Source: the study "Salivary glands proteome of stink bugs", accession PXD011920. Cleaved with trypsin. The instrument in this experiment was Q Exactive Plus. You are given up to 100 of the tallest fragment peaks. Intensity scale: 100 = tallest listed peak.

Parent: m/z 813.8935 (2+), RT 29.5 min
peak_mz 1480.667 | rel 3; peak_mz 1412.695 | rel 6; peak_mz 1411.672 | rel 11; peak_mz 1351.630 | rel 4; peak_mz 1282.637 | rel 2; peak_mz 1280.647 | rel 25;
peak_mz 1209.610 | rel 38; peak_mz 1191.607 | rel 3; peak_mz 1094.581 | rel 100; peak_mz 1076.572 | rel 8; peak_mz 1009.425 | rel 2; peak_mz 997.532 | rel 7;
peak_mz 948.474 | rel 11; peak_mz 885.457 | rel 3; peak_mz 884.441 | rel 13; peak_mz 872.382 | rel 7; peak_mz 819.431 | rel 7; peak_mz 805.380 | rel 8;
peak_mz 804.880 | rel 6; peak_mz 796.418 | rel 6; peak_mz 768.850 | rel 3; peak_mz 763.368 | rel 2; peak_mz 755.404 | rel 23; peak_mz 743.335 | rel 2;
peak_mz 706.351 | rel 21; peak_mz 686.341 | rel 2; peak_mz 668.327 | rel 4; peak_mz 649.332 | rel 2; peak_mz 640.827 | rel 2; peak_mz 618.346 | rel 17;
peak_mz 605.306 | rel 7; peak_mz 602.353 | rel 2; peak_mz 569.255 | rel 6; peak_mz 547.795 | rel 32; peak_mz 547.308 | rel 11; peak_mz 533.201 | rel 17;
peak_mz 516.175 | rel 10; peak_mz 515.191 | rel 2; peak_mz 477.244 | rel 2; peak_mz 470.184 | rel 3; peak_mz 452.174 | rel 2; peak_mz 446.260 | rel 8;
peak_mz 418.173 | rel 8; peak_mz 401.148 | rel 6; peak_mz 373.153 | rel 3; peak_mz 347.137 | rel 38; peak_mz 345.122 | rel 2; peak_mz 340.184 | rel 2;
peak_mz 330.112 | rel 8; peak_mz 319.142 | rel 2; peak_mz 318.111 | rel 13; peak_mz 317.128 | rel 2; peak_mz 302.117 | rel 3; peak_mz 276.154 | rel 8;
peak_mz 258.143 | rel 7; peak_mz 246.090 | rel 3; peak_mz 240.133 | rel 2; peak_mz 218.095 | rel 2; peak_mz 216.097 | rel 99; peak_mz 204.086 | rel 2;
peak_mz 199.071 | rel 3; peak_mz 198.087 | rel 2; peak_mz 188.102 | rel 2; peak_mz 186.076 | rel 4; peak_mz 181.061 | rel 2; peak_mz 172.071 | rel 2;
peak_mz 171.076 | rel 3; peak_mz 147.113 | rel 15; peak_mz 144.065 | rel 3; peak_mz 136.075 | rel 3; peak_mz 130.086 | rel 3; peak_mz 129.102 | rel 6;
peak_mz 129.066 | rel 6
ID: TNMADPLEHATGLEK (0.99)
PTMs: none; Molecular formula: C68H111N19O25S; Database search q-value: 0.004; Precursor neutral mass: 1625.772 Da; Peptide ends: one end was not made by the enzyme
Fragment ions: 1094.581 is y10, 216.097 is b2, 347.137 is b3, 1209.610 is y11, 547.795 is y10++, 1280.647 is y12, 755.404 is y7, 706.351 is y13++, 618.346 is y6, 533.201 is b5, 147.113 is y1, 318.111 is int MAD, 884.441 is y8, 1411.672 is y13, 547.308 is y5, 516.175 is b5-NH3, 1076.572 is y10-H2O, 805.380 is p-NH3++, 418.173 is b4, 276.154 is y2, 446.260 is y4, 330.112 is b3-NH3, 872.382 is b8, 997.532 is y9, 605.306 is y11++, 258.143 is y2-H2O, 804.880 is p-H2O++, 401.148 is b4-NH3, 129.102 is y1-H2O, 1351.630 is b13, 246.090 is int NM, 130.086 is y1-NH3, 199.071 is b2-NH3, 1191.607 is y11-H2O, 1480.667 is b14, 649.332 is int PLEHAT, 477.244 is int PLEH, 188.102 is a2, 743.335 is b7, 763.368 is y14++, 198.087 is b2-H2O, 640.827 is y12++, 515.191 is b5-H2O, 340.184 is int PLE, 317.128 is int NMA, 218.095 is int NM-CO, 319.142 is a3